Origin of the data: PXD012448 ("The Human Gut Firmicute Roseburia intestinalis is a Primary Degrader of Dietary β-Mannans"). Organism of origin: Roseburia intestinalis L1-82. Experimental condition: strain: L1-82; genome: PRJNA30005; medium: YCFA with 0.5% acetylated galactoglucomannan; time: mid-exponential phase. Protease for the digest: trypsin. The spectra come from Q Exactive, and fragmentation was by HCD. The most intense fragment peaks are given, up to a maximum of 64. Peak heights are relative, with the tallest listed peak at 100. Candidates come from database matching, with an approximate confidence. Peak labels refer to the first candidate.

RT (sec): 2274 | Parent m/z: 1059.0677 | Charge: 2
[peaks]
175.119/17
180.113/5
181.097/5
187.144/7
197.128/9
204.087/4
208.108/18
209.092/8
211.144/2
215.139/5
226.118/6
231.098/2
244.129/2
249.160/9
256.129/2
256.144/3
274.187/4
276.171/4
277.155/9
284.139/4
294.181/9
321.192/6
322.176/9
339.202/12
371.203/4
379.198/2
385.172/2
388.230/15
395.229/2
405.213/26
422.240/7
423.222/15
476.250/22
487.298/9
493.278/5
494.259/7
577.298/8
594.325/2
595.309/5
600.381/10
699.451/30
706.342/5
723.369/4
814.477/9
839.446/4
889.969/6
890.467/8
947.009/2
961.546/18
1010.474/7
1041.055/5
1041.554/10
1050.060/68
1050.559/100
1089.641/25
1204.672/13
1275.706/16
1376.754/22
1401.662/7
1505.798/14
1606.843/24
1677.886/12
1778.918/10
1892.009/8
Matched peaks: 175.119 y1; 274.187 y2; 388.230 y3; 487.298 y4; 600.381 y5; 699.451 y6; 814.477 y7; 961.546 y8; 1089.641 y9; 1204.672 y10; 1275.706 y11; 1376.754 y12; 1505.798 y13; 1606.843 y14; 1677.886 y15; 839.446 y15++; 1778.918 y16; 889.969 y16++; 1892.009 y17; 226.118 b2; 339.202 b3; 371.203 y3-NH3; 208.108 b2-H2O; 209.092 b2-NH3; 321.192 b3-H2O; 322.176 b3-NH3; 422.240 b4-H2O; 423.222 b4-NH3; 493.278 b5-H2O; 494.259 b5-NH3; 594.325 b6-H2O; 595.309 b6-NH3; 723.369 b7-H2O; 1010.474 b10-H2O; 1401.662 b13-NH3; 1050.060 prec-H2O++; 1050.559 prec-NH3++; 187.144 LT-CO internal; 197.128 LT-H2O internal; 211.144 PL internal; 215.139 LT internal; 231.098 TE internal; 244.129 DK internal; 276.171 KF internal; 890.467 y16++ 13C
Matches: {"QPLTATETADKFDVLVNVR": "near certain"}
Modifications: none
Chemical formula: C93H153N25O31
Calculated monoisotopic mass: 2116.1164 Da
Mass error: +2.1 ppm
Explained intensity: 81%
Backbone bonds with an ion: 17 of 18
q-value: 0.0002
Protein: Small ribosomal subunit protein uS9 (rpsI, C7G8L2)
Residues the ladder does not order: Q1-P2